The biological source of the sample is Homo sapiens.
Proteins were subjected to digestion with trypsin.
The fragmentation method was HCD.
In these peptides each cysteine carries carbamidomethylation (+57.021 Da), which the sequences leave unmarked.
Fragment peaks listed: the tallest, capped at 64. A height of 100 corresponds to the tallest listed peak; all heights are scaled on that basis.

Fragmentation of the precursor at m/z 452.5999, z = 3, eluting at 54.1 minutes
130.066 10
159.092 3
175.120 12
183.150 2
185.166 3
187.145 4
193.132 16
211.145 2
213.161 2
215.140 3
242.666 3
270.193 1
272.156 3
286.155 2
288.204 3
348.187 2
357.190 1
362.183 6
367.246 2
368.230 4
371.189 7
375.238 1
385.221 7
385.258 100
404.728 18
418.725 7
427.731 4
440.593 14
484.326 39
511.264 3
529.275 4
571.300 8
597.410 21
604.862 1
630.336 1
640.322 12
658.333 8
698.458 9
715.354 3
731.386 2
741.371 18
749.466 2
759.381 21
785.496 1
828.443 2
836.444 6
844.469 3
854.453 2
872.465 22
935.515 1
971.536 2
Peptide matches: {"RLDWSTLVPLR": "99%"}
Modifications: none
Elemental formula: C62H102N18O16
Species: Homo sapiens
Stretches of unproven order: R1-L2
Peak annotations: y(1)+ 175.120 | y(2)+ 288.204 | y(3)+ 385.258 | y(3)++ 193.132 | y(4)+ 484.326 | y(4)++ 242.666 | y(5)+ 597.410 | y(6)+ 698.458 | y(7)+ 785.496 | b(2)+ 270.193 | b(3)+ 385.221 | b(4)+ 571.300 | b(4)++ 286.155 | b(5)+ 658.333 | b(6)+ 759.381 | b(7)+ 872.465 | b(8)+ 971.536 | y(3)-H2O+ 367.246 | y(3)-NH3+ 368.230 | b(5)-H2O+ 640.322 | b(6)-H2O+ 741.371 | b(6)-H2O++ 371.189 | b(7)-H2O+ 854.453 | b(7)-H2O++ 427.731 | a(5)+ 630.336 | a(6)+ 731.386 | a(7)+ 844.469 | int(PL-CO) 183.150 | int(LV-CO) 185.166 | int(TL-CO) 187.145 | int(PL) 211.145 | int(LV) 213.161 | int(TL) 215.140 | W immonium 159.092